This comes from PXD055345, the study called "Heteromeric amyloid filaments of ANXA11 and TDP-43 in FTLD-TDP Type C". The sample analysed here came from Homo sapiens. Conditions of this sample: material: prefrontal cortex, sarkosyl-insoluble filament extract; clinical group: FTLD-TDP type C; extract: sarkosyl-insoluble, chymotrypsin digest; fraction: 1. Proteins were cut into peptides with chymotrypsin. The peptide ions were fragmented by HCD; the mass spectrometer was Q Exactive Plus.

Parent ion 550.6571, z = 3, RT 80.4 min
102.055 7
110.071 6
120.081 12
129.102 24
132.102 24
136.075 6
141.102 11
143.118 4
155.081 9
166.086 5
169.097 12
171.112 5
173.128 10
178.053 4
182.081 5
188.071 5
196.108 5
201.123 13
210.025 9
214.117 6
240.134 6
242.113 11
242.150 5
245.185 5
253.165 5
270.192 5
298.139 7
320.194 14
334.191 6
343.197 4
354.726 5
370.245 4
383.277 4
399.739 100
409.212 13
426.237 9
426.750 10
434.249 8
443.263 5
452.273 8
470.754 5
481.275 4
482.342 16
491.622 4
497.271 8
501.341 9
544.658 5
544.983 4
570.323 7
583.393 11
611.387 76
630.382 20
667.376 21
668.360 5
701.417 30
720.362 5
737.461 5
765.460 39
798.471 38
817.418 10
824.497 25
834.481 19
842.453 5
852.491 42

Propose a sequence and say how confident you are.
1. IRLVEPGSPAEKAGLL: high, 99%

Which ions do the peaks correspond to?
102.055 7 imm. E
110.071 6 ?
120.081 12 ?
129.102 24 ?
132.102 24 y1
136.075 6 ?
141.102 11 int PA-CO
143.118 4 int GL-CO
155.081 9 int PG
166.086 5 ?
169.097 12 int PA
171.112 5 int GL
173.128 10 ?
178.053 4 ?
182.081 5 ?
188.071 5 ?
196.108 5 ?
201.123 13 ?
210.025 9 ?
214.117 6 ?
240.134 6 ?
242.113 11 int PGS
242.150 5 int AGL
245.185 5 y2
253.165 5 b2-NH3
270.192 5 b2
298.139 7 int PAE
320.194 14 ?
334.191 6 ?
343.197 4 ?
354.726 5 b6++
370.245 4 int KAGL
383.277 4 b3
399.739 100 y8++
409.212 13 ?
426.237 9 int PAEK
426.750 10 b8++
434.249 8 y9-H2O++
443.263 5 ?
452.273 8 ?
470.754 5 ?
481.275 4 ?
482.342 16 b4
491.622 4 ?
497.271 8 int PAEKA
501.341 9 y5
544.658 5 precursor-H2O+++
544.983 4 precursor-NH3+++
570.323 7 ?
583.393 11 a5
611.387 76 b5
630.382 20 y6
667.376 21 ?
668.360 5 ?
701.417 30 y7
720.362 5 ?
737.461 5 a7
765.460 39 b7
798.471 38 y8
817.418 10 ?
824.497 25 a8
834.481 19 b8-H2O
842.453 5 ?
852.491 42 b8

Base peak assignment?
The peak at m/z 399.739 is assigned to y8++, which represents the last 8 residues (PAEKAGLL), charge 2+.

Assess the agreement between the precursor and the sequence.
The computed m/z is 550.6577; the error is therefore -1.1 ppm.

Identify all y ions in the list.
y1, y2, y5, y6, y7 and y8.